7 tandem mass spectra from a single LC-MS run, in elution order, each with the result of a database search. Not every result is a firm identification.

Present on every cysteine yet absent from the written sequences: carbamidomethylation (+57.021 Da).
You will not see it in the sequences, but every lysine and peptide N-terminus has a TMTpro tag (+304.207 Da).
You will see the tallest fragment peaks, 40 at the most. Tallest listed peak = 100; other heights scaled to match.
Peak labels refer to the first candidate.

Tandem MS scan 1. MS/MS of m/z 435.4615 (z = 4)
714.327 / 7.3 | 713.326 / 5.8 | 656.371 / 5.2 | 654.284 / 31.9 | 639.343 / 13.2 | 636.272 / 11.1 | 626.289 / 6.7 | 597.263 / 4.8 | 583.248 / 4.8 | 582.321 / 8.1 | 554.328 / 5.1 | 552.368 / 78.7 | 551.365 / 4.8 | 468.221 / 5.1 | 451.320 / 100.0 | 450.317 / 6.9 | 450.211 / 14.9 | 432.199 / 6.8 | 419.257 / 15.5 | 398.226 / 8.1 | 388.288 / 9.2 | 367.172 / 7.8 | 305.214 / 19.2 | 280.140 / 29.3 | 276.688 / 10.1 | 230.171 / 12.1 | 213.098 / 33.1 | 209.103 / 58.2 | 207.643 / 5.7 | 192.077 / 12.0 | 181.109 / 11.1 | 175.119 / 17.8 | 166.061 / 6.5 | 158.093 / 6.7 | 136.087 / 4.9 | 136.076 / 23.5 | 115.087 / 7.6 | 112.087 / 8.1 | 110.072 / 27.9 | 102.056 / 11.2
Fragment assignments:
y1 +R	175.119
b9++	714.327
y1-NH3	158.093
y6-H2O++	432.199
y9-H2O++	583.248
E immonium	102.056
H immonium	110.072
R-NH3 immonium	112.087
Y immonium	136.076
cleaved tag	305.214
Best candidate: HNNTSYENYHR
How sure: 60%

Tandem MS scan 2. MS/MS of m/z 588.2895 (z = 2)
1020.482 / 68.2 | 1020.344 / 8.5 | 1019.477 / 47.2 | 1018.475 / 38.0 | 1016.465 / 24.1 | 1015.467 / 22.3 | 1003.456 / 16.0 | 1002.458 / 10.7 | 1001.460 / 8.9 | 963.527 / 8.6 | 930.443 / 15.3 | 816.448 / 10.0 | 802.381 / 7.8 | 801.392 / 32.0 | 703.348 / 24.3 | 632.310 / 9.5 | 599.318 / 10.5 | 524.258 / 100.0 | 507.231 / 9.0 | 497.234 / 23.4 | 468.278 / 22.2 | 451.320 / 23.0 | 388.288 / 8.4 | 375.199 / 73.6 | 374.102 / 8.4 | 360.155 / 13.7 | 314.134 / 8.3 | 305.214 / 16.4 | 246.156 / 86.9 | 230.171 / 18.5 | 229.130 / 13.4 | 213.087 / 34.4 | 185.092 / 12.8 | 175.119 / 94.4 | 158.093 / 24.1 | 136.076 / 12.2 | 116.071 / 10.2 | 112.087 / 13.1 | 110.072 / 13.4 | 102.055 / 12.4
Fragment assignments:
y1 +R	175.119
y2 +A	246.156
y3 +E	375.199
b1 +Y	468.278
b2 +M	599.318
b6	1001.460
y1-NH3	158.093
y2-NH3	229.130
E immonium	102.055
R-NH3 immonium	112.087
Y immonium	136.076
cleaved tag	305.214
b6 iso1	1002.458
Best candidate: YMSDEAR
How sure: 99%

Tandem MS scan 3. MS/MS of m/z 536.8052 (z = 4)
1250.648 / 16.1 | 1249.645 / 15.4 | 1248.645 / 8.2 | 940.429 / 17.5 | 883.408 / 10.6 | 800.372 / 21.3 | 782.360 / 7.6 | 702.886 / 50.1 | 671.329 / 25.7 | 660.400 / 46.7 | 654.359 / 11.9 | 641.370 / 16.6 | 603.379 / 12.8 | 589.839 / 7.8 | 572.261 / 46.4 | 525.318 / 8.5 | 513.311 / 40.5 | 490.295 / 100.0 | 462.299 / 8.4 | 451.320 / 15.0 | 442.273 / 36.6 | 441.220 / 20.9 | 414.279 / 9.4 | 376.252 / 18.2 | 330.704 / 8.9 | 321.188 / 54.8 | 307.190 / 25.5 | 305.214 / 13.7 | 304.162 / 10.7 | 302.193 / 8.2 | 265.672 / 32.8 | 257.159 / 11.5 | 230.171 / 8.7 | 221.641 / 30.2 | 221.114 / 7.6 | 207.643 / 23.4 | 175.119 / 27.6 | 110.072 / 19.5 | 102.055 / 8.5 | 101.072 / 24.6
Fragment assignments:
y1 +K	451.320
y6++	525.318
y7++ +E	589.839
y8++ +E	654.359
y9++ +P	702.886
b1 +H	442.273
b1++	221.641
b2 +A	513.311
b2++	257.159
b3 +Q	641.370
b3++	321.188
a1	414.279
Q immonium	101.072
E immonium	102.055
H immonium	110.072
cleaved tag	305.214
Best candidate: HAQVPEEARELEK
How sure: 99%

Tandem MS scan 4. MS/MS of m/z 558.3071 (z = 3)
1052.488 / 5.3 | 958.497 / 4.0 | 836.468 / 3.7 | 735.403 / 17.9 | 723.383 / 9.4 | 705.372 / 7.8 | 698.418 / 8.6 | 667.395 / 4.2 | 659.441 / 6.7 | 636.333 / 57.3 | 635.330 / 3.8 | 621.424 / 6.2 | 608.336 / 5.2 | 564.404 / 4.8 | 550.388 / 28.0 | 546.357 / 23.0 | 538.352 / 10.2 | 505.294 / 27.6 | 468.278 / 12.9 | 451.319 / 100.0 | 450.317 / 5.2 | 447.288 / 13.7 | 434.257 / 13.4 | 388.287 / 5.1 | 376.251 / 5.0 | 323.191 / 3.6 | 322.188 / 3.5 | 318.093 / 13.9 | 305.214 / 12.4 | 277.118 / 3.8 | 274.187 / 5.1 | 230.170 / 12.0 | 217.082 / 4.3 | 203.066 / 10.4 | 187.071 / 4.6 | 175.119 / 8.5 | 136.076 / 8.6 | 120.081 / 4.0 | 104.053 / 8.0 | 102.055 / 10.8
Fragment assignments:
y1 +K	451.319
y2 +V	550.388
y3 +A	621.424
b1 +E	434.257
b2 +A	505.294
b3 +M	636.333
b4 +V	735.403
b7 +SDD	1052.488
a3	608.336
internal DA	187.071
internal SD	203.066
internal SDD	318.093
E immonium	102.055
M immonium	104.053
cleaved tag	305.214
Best candidate: EAMVSDDAVK
How sure: 99%

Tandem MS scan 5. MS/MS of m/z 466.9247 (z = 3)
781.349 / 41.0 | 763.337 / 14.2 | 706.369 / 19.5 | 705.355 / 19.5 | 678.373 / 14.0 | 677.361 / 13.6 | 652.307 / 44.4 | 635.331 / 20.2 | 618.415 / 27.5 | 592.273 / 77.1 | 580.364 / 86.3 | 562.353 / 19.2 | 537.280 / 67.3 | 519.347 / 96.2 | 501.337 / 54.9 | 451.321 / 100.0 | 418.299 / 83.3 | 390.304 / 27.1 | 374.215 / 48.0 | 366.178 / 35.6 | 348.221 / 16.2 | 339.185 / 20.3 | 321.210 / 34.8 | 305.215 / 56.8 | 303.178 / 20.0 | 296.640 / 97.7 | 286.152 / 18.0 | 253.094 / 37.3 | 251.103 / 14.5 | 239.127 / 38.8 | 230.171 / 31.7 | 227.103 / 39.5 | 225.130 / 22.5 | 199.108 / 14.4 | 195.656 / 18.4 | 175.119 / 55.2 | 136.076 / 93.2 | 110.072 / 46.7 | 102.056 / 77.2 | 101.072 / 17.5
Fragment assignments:
y1 +R	175.119
y2 +Q	303.178
y3 +A	374.215
y4 +Y	537.280
y5 +D	652.307
y6 +E	781.349
b1 +I	418.299
b2 +T	519.347
b3 +V	618.415
y2-NH3	286.152
y6-H2O	763.337
b2-H2O	501.337
a1	390.304
Q immonium	101.072
E immonium	102.056
Y immonium	136.076
cleaved tag	305.215
Best candidate: ITVEDYAQR
How sure: 99%

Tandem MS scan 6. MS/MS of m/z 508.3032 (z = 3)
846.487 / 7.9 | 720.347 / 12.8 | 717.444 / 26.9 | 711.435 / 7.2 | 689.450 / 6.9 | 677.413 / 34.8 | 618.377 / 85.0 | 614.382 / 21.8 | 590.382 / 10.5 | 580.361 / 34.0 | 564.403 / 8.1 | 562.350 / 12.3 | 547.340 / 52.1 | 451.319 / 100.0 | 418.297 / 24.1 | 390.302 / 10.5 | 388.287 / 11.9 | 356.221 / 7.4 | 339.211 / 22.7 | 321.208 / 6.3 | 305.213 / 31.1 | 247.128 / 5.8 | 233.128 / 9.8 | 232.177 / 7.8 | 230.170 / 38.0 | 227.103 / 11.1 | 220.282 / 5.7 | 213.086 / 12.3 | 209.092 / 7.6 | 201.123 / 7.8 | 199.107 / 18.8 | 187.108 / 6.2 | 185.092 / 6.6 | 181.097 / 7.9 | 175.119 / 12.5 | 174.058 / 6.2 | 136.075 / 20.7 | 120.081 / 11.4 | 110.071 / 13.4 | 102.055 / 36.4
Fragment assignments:
y1 +K	451.319
y2 +E	580.361
y3 +P	677.413
y3++	339.211
b1 +I	418.297
b2 +E	547.340
b3 +A	618.377
b4 +V	717.444
b5 +E	846.487
y2-H2O	562.350
a1	390.302
a3	590.382
a4	689.450
internal EP-CO	199.107
internal EP-H2O	209.092
internal EP	227.103
E immonium	102.055
cleaved tag	305.213
Best candidate: IEAVEPEK
How sure: 99%

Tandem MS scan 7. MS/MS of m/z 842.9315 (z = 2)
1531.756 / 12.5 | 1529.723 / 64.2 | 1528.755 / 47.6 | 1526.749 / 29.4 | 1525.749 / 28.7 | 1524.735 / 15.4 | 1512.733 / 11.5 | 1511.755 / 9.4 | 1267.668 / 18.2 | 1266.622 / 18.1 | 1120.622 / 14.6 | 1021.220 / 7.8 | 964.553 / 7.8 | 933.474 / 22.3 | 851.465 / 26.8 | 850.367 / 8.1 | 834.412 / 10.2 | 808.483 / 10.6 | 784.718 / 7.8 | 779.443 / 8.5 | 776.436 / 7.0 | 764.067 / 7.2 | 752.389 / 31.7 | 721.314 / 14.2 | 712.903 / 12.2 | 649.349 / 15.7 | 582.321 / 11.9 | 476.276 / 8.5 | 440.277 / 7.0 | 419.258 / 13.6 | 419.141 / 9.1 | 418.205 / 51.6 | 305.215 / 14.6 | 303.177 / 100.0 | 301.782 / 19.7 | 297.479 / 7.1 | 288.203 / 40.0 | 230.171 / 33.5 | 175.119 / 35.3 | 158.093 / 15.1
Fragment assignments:
y1 +R	175.119
y3 +AG	303.177
y4 +D	418.205
y7 +TSD	721.314
y9 +VI	933.474
b1 +N	419.258
b2 +G	476.276
b4 +FE	752.389
b5 +V	851.465
b6 +I	964.553
b9 +TSD	1267.668
y1-NH3	158.093
precursor-NH3++	834.412
internal TSDD	419.141
cleaved tag	305.215
Best candidate: NGFEVITSDDAGR
How sure: 90%

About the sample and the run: organism=Arabidopsis thaliana. Sample conditions: material: seedlings; medium: MS solid medium. The protease here was trypsin. Run on Q Exactive HF, fragmented with HCD.